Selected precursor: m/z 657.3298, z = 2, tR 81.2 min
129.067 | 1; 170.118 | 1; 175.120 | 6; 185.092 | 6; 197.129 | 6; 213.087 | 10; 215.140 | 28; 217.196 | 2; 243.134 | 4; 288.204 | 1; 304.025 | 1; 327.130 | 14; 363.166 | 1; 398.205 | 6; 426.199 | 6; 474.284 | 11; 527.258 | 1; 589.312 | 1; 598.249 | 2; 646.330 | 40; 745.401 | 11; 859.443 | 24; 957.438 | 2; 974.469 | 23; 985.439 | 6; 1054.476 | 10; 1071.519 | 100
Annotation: [(175.120, "y1 +R"), (288.204, "y2 +L"), (474.284, "y3 +W"), (589.312, "y4 +D"), (646.330, "y5 +G"), (745.401, "y6 +V"), (859.443, "y7 +N"), (974.469, "y8 +D"), (1071.519, "y9 +P"), (243.134, "b2 +EI"), (957.438, "y8-NH3"), (527.258, "y9-H2O(2+)"), (215.140, "a2"), (185.092, "PD-CO internal"), (213.087, "PD internal"), (327.130, "PDN internal"), (426.199, "PDNV internal"), (598.249, "PDNVGD internal")]
Peptide: EIPDNVGDWLR, 99%
Monoisotopic mass: 1312.6412 Da; Precursor mass error: +3.0 ppm; Intensity explained: 90%; Order not fixed by the main ion series: E1-I2

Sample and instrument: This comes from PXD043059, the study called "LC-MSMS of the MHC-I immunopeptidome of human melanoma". Organism of origin: Homo sapiens. Experimental condition: extract: MHC class I immunoprecipitated peptides. Digestion enzyme: none used. MS instrument: orbitrap.